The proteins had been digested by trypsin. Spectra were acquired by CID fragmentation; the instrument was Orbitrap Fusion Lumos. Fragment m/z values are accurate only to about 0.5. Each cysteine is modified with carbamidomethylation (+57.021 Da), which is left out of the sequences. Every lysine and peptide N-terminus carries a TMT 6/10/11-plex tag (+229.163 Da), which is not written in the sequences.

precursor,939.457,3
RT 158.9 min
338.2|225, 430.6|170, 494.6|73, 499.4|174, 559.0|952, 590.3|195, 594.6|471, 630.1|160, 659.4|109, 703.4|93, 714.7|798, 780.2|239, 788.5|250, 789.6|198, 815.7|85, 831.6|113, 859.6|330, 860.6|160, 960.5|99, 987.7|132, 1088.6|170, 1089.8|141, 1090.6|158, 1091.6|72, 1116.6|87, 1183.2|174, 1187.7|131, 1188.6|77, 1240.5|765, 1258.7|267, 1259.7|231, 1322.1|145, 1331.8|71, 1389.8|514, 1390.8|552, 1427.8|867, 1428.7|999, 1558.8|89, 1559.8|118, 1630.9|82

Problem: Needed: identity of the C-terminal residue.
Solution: It is arginine (R).

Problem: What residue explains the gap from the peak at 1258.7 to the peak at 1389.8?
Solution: Peak-to-peak difference 131.1; matches methionine (M), residue mass 131.0.

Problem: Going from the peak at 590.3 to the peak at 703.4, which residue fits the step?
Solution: Spacing 113.1 -> leucine or isoleucine (L/I), residue mass 113.1.

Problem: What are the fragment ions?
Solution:
  338.2 y(2) +YR
  590.3 y(4) +HD
  703.4 y(5) +I
  960.5 y(7) +EQ
  1427.8 y(11)
  714.7 y(11) 2+
  1558.8 y(12) +M
  780.2 y(12) 2+
  815.7 y(13) 2+ +A
  499.4 b(3) +GVL
  659.4 b(4) +C
  788.5 b(5) +E
  859.6 b(6) +A
  430.6 b(6) 2+
  987.7 b(7) +Q
  494.6 b(7) 2+
  1116.6 b(8) +E
  559.0 b(8) 2+
  1187.7 b(9) +A
  594.6 b(9) 2+
  1258.7 b(10) +A
  630.1 b(10) 2+
  1389.8 b(11) +M
  1240.5 b(20) 2+
  831.6 y(6) or a(6)
  1088.6 y(8) or a(8)
  860.6 b(6) M+1
  1188.6 b(9) M+1
  1259.7 b(10) M+1
  1390.8 b(11) M+1

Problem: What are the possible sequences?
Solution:
1. GVLCEAQEAAMPEIQEQIHDYR [99%]

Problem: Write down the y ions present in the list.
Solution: y2, y4, y5, y7, y11, y12 and y13.

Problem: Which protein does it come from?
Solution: Rho guanine nucleotide exchange factor 11 (ARHGEF11, O15085), residues 399 to 420.

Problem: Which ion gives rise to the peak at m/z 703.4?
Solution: m/z 703.4 corresponds to y(5), i.e. the last 5 residues (IHDYR), charge 1+.

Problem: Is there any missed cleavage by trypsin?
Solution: None.